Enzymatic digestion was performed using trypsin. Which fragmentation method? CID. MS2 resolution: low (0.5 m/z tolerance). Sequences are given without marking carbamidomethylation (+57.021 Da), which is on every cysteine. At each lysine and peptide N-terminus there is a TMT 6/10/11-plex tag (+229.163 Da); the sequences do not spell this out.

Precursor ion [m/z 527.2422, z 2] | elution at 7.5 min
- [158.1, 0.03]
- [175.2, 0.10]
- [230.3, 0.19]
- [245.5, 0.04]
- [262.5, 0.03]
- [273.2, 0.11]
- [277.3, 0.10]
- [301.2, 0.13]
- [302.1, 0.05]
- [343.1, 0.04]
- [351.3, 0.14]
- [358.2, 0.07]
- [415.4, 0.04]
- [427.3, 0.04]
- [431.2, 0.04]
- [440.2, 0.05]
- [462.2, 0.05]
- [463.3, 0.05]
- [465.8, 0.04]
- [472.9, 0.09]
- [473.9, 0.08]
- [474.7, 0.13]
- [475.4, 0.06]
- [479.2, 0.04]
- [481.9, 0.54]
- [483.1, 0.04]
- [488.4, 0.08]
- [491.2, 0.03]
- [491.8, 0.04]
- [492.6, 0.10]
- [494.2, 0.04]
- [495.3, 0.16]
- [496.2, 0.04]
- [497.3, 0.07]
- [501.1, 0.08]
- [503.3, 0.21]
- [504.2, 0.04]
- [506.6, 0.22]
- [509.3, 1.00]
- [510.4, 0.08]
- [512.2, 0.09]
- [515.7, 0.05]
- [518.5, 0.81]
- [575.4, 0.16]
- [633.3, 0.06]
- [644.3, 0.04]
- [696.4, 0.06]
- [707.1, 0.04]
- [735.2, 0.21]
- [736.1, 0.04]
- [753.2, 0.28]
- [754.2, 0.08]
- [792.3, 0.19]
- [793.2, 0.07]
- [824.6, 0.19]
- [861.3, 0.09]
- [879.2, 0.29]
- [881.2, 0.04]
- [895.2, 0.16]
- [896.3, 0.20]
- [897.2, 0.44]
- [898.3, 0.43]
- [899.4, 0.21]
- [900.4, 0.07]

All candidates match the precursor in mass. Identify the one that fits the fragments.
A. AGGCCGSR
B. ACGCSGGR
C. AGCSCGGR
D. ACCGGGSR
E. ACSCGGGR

Option A: AGGCCGSR.

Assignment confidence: 0.99
Explained peaks:
m/z 158.1: y1-NH3
m/z 175.2: y1
m/z 273.2: a1
m/z 301.2: b1
m/z 358.2: b2
m/z 415.4: b3
m/z 462.2: y4-NH3
m/z 479.2: y4
m/z 518.5: p-H2O²⁺
m/z 575.4: b4
m/z 735.2: b5 or y7-H2O
m/z 753.2: y7
m/z 754.2: y7 iso1
m/z 792.3: b6
m/z 793.2: b6 iso1
m/z 861.3: b7-H2O
m/z 879.2: b7